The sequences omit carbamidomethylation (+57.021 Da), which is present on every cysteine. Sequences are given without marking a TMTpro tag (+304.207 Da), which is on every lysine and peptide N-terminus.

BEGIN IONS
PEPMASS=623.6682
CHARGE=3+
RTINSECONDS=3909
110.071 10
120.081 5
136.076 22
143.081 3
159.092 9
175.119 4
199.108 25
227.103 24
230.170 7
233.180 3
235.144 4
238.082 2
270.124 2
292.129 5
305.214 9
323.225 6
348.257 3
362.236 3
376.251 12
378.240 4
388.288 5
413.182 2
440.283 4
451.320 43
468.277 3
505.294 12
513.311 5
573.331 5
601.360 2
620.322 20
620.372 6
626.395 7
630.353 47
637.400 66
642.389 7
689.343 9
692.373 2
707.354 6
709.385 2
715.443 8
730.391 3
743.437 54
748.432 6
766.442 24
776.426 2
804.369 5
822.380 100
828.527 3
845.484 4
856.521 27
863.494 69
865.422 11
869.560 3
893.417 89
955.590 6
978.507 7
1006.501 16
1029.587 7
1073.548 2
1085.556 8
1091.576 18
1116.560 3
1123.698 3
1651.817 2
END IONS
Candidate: AEDSDAIPEWK
Certainty: firm
PTMs: only the fixed ones
Elemental formula: C71[13C]14H131N15[15N]4O27
Calculated mass: 1867.9813 Da
Error: +0.8 ppm
Share of listed intensity explained: 65%
From protein: Ankyrin 1 (Ank1, A0A8I5ZJ94)
Location: 1631-1641
Species: Rattus norvegicus
Measured neutral mass: 1867.983 Da
Labelled peaks: y(1) 451.320, y(2) 637.400, y(3) 766.442, y(4) 863.494, b(1) 376.251, b(2) 505.294, b(3) 620.322, b(4) 707.354, b(5) 822.380, b(6) 893.417, b(7) 1006.501, y(2)-NH3 620.372, y(3)-H2O 748.432, y(4)-H2O 845.484, b(4)-H2O 689.343, b(5)-H2O 804.369, a(1) 348.257, a(6) 865.422, a(7) 978.507, internal PE-CO 199.108, internal PE 227.103, internal PEW 413.182, W immonium 159.092, cleaved tag 305.214

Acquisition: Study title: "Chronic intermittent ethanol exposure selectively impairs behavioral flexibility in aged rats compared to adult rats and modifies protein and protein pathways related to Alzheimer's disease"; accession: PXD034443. The origin of the sample is Rattus norvegicus. Sample conditions: material: hippocampus; time: young adult (8 weeks old at start); tmt mix: ethanol gavage and water gavage rats; fraction: 15. The protease used was trypsin. The peptides were measured on Q Exactive HF.